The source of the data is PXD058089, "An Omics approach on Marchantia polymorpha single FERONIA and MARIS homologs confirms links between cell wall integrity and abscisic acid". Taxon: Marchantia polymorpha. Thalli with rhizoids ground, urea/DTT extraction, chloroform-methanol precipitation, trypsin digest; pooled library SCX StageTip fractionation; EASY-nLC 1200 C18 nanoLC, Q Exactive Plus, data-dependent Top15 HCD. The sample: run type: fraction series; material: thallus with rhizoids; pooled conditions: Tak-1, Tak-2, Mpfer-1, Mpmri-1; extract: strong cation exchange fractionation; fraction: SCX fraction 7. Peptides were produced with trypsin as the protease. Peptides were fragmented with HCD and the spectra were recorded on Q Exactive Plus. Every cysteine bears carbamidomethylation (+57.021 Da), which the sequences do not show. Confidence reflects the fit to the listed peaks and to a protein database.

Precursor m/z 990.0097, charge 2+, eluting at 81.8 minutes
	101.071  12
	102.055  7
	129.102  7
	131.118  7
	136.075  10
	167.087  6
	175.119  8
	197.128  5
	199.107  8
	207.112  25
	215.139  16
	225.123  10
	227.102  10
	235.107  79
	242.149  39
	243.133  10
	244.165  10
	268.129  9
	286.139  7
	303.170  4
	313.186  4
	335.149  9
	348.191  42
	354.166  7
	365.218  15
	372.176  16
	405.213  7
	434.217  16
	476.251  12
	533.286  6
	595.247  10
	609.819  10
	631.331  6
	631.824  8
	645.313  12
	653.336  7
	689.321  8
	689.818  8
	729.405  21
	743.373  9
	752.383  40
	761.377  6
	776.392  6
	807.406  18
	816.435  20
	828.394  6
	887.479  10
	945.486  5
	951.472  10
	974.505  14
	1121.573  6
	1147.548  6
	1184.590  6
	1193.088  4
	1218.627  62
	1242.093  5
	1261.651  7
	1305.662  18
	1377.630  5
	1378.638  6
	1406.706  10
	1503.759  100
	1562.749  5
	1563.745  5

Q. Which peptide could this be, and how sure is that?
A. {"AYLQPTSPFSASPVVVCR": "99%"}

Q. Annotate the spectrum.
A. Imm-Q 101.071 | Imm-Y 136.075 | y1 175.119 | int. PV 197.128 | int. PT 199.107 | a2 207.112 | b2 235.107 | int. LQ 242.149 | int. PTS-H2O 268.129 | int. PTS 286.139 | y2 335.149 | b3 348.191 | int. YLQ 405.213 | y3 434.217 | b4 476.251 | y4 533.286 | y11++ 609.819 | y12++ 653.336 | y6 729.405 | b7-H2O 743.373 | y14++ 752.383 | b7 761.377 | y15-H2O++ 807.406 | y7 816.435 | y8 887.479 | y17-H2O++ 945.486 | y9 974.505 | y10 1121.573 | y11 1218.627 | y12 1305.662 | y13 1406.706 | y14 1503.759